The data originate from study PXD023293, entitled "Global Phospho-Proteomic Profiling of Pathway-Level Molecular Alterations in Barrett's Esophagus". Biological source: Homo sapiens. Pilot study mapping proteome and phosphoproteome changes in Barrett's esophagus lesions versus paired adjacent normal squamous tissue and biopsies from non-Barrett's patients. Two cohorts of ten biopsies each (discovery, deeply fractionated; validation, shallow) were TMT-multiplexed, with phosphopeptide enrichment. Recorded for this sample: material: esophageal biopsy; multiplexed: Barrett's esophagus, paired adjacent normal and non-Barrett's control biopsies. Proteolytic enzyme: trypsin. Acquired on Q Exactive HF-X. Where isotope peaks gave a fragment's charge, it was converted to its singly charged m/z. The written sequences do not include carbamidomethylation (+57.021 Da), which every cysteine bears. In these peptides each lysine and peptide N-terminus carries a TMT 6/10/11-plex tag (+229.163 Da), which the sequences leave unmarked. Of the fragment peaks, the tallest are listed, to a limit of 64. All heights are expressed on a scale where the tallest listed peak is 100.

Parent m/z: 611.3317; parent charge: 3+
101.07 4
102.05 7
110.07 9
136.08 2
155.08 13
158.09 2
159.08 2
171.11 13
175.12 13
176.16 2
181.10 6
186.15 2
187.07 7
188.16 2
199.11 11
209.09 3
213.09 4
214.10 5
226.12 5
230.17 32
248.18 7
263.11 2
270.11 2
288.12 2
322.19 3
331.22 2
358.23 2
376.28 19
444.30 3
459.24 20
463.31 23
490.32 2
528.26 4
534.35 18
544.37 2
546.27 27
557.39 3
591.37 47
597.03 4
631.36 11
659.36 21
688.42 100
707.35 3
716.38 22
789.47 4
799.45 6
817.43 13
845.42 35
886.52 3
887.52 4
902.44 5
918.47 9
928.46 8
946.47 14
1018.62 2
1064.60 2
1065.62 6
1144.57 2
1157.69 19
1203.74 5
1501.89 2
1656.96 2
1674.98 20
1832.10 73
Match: GGDSIGETPTPGASK 99%
Mods: only the fixed ones | Elemental formula: C72[13C]8H132N18[15N]2O28 | Calculated monoisotopic mass: 1830.9729 Da | Mass error: +0.2 ppm | Bond coverage: 12 of 14 | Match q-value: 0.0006 | Protein match: Splicing factor 3B subunit 1 (SF3B1, O75533) | Taxon: Homo sapiens | Residues the ladder does not order: G1-D3
Identified fragments:
376.28  y1+
463.31  y2+
534.35  y3+
591.37  y4+
688.42  y5+
789.47  y6+
886.52  y7+
459.24  b3+
546.27  b4+
659.36  b5+
716.38  b6+
845.42  b7+
946.47  b8+
1144.57  b10+
528.26  b4-H2O+
928.46  b8-H2O+
631.36  a5+
817.43  a7+
918.47  a8+
155.08  int. PG
159.08  int. AS
171.11  int. IG
181.10  int. TP-H2O
187.07  int. GE
199.11  int. TP
226.12  int. PGA
270.11  int. GET-H2O
288.12  int. GET
102.05  imm(E)
230.17  cleaved tag
887.52  y7+ M+1